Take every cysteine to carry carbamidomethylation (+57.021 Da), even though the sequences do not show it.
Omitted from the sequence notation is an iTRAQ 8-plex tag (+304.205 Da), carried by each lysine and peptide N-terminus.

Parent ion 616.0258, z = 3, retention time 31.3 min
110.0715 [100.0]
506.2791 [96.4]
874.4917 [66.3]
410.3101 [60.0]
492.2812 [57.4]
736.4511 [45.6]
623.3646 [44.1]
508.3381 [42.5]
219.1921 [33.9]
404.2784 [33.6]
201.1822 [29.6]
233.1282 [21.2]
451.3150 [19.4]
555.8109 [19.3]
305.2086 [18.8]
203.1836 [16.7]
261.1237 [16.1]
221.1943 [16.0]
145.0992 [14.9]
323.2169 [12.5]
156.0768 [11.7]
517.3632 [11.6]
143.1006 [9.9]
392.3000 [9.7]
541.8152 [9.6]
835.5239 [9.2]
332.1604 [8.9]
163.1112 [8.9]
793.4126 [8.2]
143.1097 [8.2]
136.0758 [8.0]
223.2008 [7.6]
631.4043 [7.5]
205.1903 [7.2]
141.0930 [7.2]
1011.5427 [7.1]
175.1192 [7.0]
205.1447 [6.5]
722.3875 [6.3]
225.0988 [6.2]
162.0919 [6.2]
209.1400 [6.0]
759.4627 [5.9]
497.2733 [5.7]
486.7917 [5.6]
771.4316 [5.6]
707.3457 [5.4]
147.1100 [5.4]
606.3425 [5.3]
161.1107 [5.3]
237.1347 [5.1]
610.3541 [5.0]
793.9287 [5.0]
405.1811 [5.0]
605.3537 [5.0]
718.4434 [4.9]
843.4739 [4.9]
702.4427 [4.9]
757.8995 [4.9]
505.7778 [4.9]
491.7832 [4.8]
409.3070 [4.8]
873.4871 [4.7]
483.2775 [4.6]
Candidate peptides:
#1 VINAGDHVIN[Deamidated]GK, probability 0.99
Molecular formula: C67[13C]14H136N22[15N]2O24
Bond coverage: 11 of 11
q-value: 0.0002
Protein's organism: Penaeus vannamei
Precursor neutral mass: 1845.056 Da
Residues whose order the peaks leave open: none
What each peak is: 110.07 imm(H) | 209.14 internal HV-CO | 237.13 internal HV | 404.28 b1 | 451.32 y1 | 486.79 y6²⁺ | 497.27 b7-H2O²⁺ | 506.28 b7²⁺ | 508.34 y2 | 517.36 b2 | 555.81 b8²⁺ | 605.35 y3-H2O | 606.34 y3-NH3 | 610.35 p-NH3³⁺ | 623.36 y3 | 631.40 b3 | 702.44 b4 | 736.45 y4 | 759.46 b5 | 835.52 y5 | 874.49 b6 | 1011.54 b7

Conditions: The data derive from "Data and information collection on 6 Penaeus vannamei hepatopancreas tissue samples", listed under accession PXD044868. The sample was prepared from Penaeus vannamei. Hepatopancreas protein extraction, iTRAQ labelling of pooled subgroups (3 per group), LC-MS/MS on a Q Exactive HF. Protease used: trypsin. The measurements were made on Q Exactive HF.